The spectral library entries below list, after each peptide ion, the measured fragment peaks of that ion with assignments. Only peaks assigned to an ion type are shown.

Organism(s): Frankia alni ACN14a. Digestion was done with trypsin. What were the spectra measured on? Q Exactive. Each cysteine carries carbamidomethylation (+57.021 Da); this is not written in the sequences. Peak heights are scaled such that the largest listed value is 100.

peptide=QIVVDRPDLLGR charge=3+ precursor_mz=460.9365
101.071	3	a1
112.087	3	Imm-R-NH3
158.093	4	y1-NH3
171.149	11	int VV-CO
175.119	12	y1
199.144	3	int VV
199.180	6	int LL-CO
214.155	19	a2
215.113	3	y2-NH3
224.139	14	b2-H2O
225.123	2	b2-NH3
227.175	2	int LL
232.142	3	y2
242.151	4	b2
323.208	4	b3-H2O
324.191	4	b3-NH3
335.699	3	y6++
345.223	3	y3
347.206	2	b6-H2O++
369.188	2	int DRP
371.204	3	int VDR
413.748	29	y7++
453.247	5	b8-H2O++
454.933	42	precursor-H2O+++
458.309	18	y4
462.752	2	y8-NH3++
470.273	3	int VVDR
471.262	36	y8++
484.214	2	int DRPD
512.285	2	y9-NH3++
520.796	71	y9++
537.305	1	b5-H2O
570.331	100	y10++
573.338	2	y5
626.872	6	y11++
670.390	15	y6
809.461	3	y7-NH3
924.493	4	y8-NH3
Confidence: 99%

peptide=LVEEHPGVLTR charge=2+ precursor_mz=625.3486
102.055	13	Imm-E
110.072	25	Imm-H
112.087	1	Imm-R-NH3
155.082	3	int PG
175.119	16	y1
185.165	37	a2
213.160	22	b2
229.119	2	int VE
235.119	3	int HP
249.098	3	int EH-H2O
267.109	7	int EH
276.167	2	y2
321.701	4	y6++
342.203	6	b3
358.161	2	int VEE
378.141	7	int EEH-H2O
381.225	7	y7-H2O++
389.252	4	y3
390.230	13	y7++
396.150	7	int EEH
445.747	4	y8-H2O++
454.750	5	y8++
471.243	4	b4
495.219	2	int VEEH
510.268	14	y9-H2O++
519.273	12	y9++
545.341	7	y5
568.805	11	y10++
580.309	14	a5
608.304	14	b5
642.394	100	y6
779.451	24	y7
908.496	12	y8
1019.531	2	y9-H2O
1020.517	2	y9-NH3
1037.537	24	y9
Confidence: 99%

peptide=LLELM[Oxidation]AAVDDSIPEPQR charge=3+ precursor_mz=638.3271
171.113	2	int AV
175.119	13	y1
199.108	8	int PE-CO
199.181	5	a2
226.119	3	int PQ
227.103	8	int PE
227.175	3	b2
261.126	2	int LM[Oxidation]
290.118	2	int M[Oxidation]AA
313.666	18	y5++
356.218	3	b3
372.157	2	int ELM[Oxidation]-H2O
383.203	7	y3-NH3
390.168	2	int ELM[Oxidation]
400.230	35	y3
469.302	1	b4
503.253	3	int LELM[Oxidation]
529.272	4	y4
609.301	2	y5-NH3
616.335	3	b5
626.326	100	y5
687.380	4	b6
694.411	2	b7-CH4SO
758.412	7	b7
826.446	2	y7
857.483	7	b8
1056.505	2	y9
1156.561	3	b11-H2O
1174.567	2	b11
Confidence: 99%

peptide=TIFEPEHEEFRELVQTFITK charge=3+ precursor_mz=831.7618
187.144	100	a2
197.128	4	b2-H2O
215.139	36	b2
227.103	3	int EP
230.150	4	y2-H2O
248.161	19	y2
249.124	12	int TF
277.118	13	int FE
361.244	7	y3
362.207	12	b3
491.253	3	b4
508.315	4	y4
609.361	4	y5
691.405	4	y11++
691.900	4	y11++ isotope
737.421	4	y6
760.383	5	y18+++
820.439	3	y13++
880.463	2	y14-NH3++
888.969	12	y14++
942.956	4	b15++
984.484	5	b16-H2O++
993.015	4	y16-H2O++
1002.018	61	y16++
1057.537	5	y17-H2O++
1058.030	8	b17-H2O++
1066.542	8	y17++
1067.036	13	b17++
1131.565	4	y18-NH3++
1140.079	35	y18++
1381.795	2	y11
Confidence: 99%

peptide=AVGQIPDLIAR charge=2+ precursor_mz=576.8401
84.045	3	Imm-Q-NH3
86.097	26	Imm-L/I
101.072	6	Imm-Q
143.118	52	a2
158.093	3	y1-NH3
171.113	36	b2
175.119	16	y1
185.128	2	int IA
186.088	33	int GQ
199.181	2	int LI-CO
213.087	2	int PD
214.155	3	int QI-CO
227.176	2	int LI
228.134	4	b3
242.149	2	int QI
246.157	6	y2
285.156	7	int VGQ
299.172	5	int GQI
326.172	4	int IPD
328.196	3	a4
342.705	8	y6++
356.193	16	b4
359.242	2	y3
439.255	2	int IPDL
441.283	4	a5
469.277	4	b5
472.325	21	y4
567.839	4	precursor-H2O++
587.354	3	y5
667.378	2	y6-NH3
684.405	100	y6
797.490	20	y7
965.545	3	y9-NH3
982.569	29	y9
Confidence: 99%